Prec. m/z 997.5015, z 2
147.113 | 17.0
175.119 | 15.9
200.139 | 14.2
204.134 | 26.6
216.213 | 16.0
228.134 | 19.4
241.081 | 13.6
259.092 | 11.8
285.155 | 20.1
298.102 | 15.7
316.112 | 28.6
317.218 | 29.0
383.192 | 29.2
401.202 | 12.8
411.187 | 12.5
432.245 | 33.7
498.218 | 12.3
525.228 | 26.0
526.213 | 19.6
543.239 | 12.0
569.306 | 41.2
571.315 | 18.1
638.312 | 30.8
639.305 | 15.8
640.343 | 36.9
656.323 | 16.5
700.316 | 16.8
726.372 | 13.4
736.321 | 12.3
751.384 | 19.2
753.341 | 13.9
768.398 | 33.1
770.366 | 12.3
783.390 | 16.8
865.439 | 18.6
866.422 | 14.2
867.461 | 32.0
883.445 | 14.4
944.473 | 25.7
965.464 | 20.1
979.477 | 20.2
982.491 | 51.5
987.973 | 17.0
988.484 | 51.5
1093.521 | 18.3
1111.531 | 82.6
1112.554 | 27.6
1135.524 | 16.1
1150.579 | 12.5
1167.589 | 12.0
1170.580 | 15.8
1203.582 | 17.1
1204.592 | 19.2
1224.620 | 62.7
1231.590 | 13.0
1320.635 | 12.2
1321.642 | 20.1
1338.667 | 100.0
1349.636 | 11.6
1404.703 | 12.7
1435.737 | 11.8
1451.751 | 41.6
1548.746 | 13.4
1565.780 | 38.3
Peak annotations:
147.113  y1
200.139  int. LN-CO
204.134  y2
228.134  int. LN
241.081  b2-H2O
259.092  b2
285.155  int. GLN
298.102  b3-H2O
316.112  b3
317.218  y3
411.187  b4-H2O
432.245  y4
525.228  b5-H2O
526.213  b5-NH3
543.239  b5
569.306  y5
638.312  b6-H2O
639.305  b6-NH3
640.343  y6
656.323  b6
726.372  y13^2+
753.341  b7-NH3
768.398  y7
770.366  b7
783.390  y14^2+
865.439  b8-H2O
866.422  b8-NH3
867.461  y8
883.445  b8
965.464  y9-NH3
982.491  y9
988.484  p-H2O^2+
1093.521  y10-H2O
1111.531  y10
1224.620  y11
1320.635  y12-H2O
1321.642  y12-NH3
1338.667  y12
1451.751  y13
1548.746  y14-NH3
1565.780  y14
Hits:
* EEGLNLNLEDVQAHDLGK [90%]
Mods: none | Elemental formula: C84H136N24O32 | Error: +6.6 ppm | Explained intensity: 74% | Bond coverage: 16 of 17 | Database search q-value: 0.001 | Protein match: 60 kDa heat shock protein, mitochondrial (Hspd1, P63038) | Organism: Mus musculus | Neutral mass: 1992.988 Da

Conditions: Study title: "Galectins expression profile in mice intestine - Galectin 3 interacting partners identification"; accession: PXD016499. Derived from Mus musculus. Experimental condition: strain: C57BL/6; material: jejunum enterocytes. Cleavage enzyme: trypsin. MS/MS fragmentation: HCD.